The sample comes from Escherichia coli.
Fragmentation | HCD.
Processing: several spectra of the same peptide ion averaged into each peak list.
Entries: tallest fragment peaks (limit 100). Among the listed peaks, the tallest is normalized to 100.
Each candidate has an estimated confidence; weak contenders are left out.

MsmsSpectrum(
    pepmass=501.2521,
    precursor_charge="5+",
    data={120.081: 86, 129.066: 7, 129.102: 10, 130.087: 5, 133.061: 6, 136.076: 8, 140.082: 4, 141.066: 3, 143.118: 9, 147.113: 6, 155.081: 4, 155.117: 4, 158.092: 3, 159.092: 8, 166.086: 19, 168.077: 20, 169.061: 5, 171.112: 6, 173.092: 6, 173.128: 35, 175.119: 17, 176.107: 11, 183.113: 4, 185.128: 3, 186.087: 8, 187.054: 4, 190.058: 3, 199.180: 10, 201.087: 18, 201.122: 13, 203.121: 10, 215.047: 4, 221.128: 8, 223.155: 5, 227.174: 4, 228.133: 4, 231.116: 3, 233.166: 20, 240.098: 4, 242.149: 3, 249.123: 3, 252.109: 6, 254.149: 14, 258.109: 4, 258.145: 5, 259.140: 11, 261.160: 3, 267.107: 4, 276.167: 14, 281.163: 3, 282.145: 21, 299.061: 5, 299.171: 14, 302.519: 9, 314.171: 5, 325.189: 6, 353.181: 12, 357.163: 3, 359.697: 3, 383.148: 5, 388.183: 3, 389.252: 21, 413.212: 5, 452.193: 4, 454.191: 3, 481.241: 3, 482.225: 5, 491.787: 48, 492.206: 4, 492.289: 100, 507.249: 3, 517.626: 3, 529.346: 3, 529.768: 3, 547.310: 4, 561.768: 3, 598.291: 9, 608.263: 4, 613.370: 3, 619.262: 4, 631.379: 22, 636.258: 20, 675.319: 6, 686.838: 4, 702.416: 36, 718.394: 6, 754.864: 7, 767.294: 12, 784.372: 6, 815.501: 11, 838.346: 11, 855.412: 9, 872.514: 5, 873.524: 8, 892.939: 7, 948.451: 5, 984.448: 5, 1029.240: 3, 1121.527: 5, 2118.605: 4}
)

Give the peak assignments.
- y1, 147.113
- y3, 413.212
- y5, 598.291
- y6, 784.372
- y7, 855.412
- y8, 984.448
- y9, 1121.527
- y12²⁺, 754.864
- y14²⁺, 892.939
- b2, 261.160
- b6, 718.394
- y1-H2O, 129.102
- y1-NH3, 130.087
- y2-H2O, 258.145
- y15-NH3²⁺, 948.451
- a2, 233.166
- int(GQHE), 452.193
- immonium F, 120.081
- immonium Y, 136.076
- immonium W, 159.092

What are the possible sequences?
IFTVEQLYHHLHEAWGQHEK
Estimated confidence: secure

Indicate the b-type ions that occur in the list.
b2 and b6.

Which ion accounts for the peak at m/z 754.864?
m/z 754.864 is y12²⁺: the last 12 residues (HHLHEAWGQHEK), charge 2+.

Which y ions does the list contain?
y1, y3, y5, y6, y7, y8, y9, y12 and y14.